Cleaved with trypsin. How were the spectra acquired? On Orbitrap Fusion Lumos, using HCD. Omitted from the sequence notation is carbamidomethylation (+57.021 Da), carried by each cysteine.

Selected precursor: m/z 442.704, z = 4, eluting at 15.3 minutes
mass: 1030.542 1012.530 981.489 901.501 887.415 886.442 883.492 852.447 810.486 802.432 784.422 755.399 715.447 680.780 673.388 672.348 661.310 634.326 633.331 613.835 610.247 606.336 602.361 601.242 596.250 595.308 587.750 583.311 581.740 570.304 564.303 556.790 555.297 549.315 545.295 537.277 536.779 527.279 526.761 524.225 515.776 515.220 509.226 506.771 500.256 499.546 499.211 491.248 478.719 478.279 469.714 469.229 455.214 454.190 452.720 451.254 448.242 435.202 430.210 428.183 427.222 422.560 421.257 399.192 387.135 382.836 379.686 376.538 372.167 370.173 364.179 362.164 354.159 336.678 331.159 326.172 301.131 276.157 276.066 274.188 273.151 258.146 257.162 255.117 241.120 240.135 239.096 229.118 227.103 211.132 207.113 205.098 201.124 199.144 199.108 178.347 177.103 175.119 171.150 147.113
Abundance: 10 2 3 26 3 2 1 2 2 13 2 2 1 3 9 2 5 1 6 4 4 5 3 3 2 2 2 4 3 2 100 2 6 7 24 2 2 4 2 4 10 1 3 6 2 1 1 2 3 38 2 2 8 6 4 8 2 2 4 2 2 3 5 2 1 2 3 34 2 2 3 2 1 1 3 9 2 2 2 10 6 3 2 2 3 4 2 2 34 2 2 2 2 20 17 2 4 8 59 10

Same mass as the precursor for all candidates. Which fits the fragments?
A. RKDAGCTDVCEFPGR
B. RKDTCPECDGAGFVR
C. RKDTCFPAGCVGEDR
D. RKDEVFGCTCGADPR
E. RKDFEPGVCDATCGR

The answer is B.

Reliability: confident, 99%
Peak annotations: 175.119 -> y1, 211.132 -> y3++, 257.162 -> y2-NH3, 274.188 -> y2, 331.159 -> b5++, 379.686 -> b6++, 421.257 -> y3, 435.202 -> b7-H2O++, 478.279 -> y4, 515.220 -> b8-H2O++, 524.225 -> b8++, 549.315 -> y5, 581.740 -> b9++, 601.242 -> b10-H2O++, 606.336 -> y6, 610.247 -> b10++, 661.310 -> b5, 887.415 -> b7